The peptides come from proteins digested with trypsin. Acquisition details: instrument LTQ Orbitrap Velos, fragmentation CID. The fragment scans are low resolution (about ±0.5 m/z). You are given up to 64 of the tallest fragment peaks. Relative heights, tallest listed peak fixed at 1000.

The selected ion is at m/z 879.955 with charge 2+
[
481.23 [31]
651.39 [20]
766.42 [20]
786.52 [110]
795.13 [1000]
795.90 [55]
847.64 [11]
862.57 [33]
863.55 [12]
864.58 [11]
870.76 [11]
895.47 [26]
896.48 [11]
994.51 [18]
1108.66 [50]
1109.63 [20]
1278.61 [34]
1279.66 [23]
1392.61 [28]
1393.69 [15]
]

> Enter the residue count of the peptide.
Length: 17 residues.

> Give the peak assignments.
766.42 [y7] | 895.47 [y8 +E] | 795.13 [y15^2] | 896.48 [y8+i]

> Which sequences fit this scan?
AVPVNGLNVEDAVNYGK
Match probability: 99%

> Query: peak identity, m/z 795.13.
The peak at m/z 795.13 comes from y15^2, that is, the last 15 residues (PVNGLNVEDAVNYGK), charge 2+.